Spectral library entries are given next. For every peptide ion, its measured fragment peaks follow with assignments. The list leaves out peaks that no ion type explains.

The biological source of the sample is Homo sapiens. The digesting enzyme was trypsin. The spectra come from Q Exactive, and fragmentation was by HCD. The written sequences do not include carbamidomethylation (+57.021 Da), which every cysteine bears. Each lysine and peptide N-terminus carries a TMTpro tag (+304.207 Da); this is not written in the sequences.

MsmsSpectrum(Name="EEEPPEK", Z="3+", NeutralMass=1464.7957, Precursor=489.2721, mz=[102.055,167.118,195.113,199.108,209.092,227.103,305.214,324.156,330.205,339.211,387.738,406.263,434.257,451.320,535.305,545.290,562.353,563.300,580.362,659.407,664.347,674.331,677.415,692.342,774.472], intensity=[39,3,11,16,2,14,32,4,6,46,34,13,72,80,26,3,14,98,60,2,46,16,82,100,5], label=["Imm-E","internal PP-CO","internal PP","internal EP-CO","internal EP-H2O","internal EP","tag ion","internal EPP","y3-H2O++","y3++","y4++","a1","b1","y1","a2","b2-H2O","y2-H2O","b2","y2","y3-H2O","a3","b3-H2O","y3","b3","y4"])
Posterior probability: 99%

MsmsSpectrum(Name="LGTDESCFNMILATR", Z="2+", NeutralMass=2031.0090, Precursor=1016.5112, mz=[104.053,112.087,120.081,158.092,173.092,175.119,245.077,246.091,248.070,259.140,262.119,276.167,305.214,330.177,347.204,359.174,390.303,393.158,403.146,418.298,422.149,443.261,460.288,475.320,509.179,548.372,553.190,573.371,576.367,691.394,704.412,792.443,801.428,818.454,820.438,889.454,907.468,965.520,1007.507,1039.502,1049.485,1067.500,1125.556,1212.587,1323.617,1324.617,1328.612,1341.630,1439.638,1456.654,1459.653,1557.701,1572.737,1597.709,1614.725], intensity=[6,14,34,13,5,72,6,5,7,16,13,14,55,10,23,8,58,6,5,78,14,5,32,22,5,8,8,17,13,41,20,6,14,15,25,9,19,15,5,5,4,19,11,46,8,11,18,100,7,15,9,8,5,5,41], label=["Imm-M","Imm-R-NH3","Imm-F","y1-NH3","internal AT","y1","internal DE","internal NM","internal SC","y2-NH3","internal FN","y2","tag ion","y3-NH3","y3","internal NMI","a1","internal FNM","internal GTDE","b1","internal CFN","y4-NH3","y4","b2","internal SCFN","a3","internal CFNM","y5","b3","b4","y6","a5","y7-NH3","y7","b5","b6-H2O","b6","y8","precursor-H2O++","a7","b7-H2O","b7","y9","y10","y11-H2O","y11-H2O M+1","b9","y11","y12-NH3","y12","b10","y13","b11","y14-NH3","y14"])
Posterior probability: 99%